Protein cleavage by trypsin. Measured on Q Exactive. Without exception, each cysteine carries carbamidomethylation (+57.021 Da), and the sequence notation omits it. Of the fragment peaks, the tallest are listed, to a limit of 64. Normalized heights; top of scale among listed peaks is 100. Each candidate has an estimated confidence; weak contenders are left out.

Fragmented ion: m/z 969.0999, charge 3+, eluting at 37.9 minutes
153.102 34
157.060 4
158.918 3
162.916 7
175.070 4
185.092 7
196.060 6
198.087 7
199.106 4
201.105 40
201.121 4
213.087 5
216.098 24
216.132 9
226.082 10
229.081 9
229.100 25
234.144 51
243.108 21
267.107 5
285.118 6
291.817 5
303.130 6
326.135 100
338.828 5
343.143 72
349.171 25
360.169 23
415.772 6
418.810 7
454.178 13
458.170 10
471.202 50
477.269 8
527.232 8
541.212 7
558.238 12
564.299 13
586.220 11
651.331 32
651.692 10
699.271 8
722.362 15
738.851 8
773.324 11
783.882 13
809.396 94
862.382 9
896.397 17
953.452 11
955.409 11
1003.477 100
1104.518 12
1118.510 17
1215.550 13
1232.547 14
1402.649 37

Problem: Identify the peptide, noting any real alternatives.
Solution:
1) (+42.01)-ADPMNQSSQISSSQGLNDGHSASSKDSK, confident, 99%

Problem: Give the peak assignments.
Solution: 157.060 (internal SS-H2O); 175.070 (internal SS); 185.092 (internal DP-CO); 198.087 (internal QS-H2O); 201.105 (internal PM-CO); 201.121 (internal IS); 213.087 (internal DP); 216.098 (internal QS); 216.132 (y2-H2O); 229.081 (b2); 229.100 (internal PM); 234.144 (y2); 243.108 (internal NQ); 285.118 (internal QSS-H2O); 303.130 (internal QSS); 326.135 (b3); 343.143 (internal PMN); 349.171 (y3); 458.170 (internal DPMN); 471.202 (internal PMNQ); 477.269 (y4); 564.299 (y5); 651.331 (y6); 699.271 (b6); 722.362 (y7); 809.396 (y8); 896.397 (y18²⁺); 1003.477 (y10); 1118.510 (y11); 1232.547 (y12); 1402.649 (y14)